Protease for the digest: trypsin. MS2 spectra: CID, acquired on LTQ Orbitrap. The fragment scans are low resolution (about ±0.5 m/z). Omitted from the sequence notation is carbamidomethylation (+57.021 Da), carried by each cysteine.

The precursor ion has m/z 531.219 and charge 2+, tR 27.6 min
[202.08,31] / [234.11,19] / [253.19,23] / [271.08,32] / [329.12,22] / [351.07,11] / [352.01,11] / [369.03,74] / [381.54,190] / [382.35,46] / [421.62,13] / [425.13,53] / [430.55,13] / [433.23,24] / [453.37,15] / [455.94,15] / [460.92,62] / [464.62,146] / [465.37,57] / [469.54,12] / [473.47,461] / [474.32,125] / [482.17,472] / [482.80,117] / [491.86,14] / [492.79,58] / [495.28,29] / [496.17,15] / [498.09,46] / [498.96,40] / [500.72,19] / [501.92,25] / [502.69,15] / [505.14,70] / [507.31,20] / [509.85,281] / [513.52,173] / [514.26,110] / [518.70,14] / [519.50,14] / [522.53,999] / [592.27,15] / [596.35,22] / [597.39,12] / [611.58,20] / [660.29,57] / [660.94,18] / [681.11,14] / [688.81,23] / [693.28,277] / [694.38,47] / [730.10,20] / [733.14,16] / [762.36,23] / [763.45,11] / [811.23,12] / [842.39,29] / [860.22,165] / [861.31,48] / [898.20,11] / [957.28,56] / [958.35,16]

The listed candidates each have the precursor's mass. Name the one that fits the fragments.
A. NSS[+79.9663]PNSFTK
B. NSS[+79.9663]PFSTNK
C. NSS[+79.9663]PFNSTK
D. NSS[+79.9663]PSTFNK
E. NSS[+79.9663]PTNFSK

Result: E, NSS[+79.9663]PTNFSK.

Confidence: 99%
Fragment annotation: [(202.08, "b2"), (271.08, "b3-H3PO4"), (369.03, "b3"), (381.54, "y7-H3PO4²⁺ or y3"), (425.13, "y8-H3PO4²⁺"), (482.17, "p-H3PO4²⁺"), (495.28, "y4"), (522.53, "p-H2O²⁺"), (596.35, "y5"), (693.28, "y6"), (694.38, "y6 isotope"), (730.10, "b7-H3PO4"), (762.36, "y7-H3PO4"), (763.45, "y7-H3PO4 isotope"), (842.39, "y7-H2O"), (860.22, "y7"), (861.31, "y7 isotope")]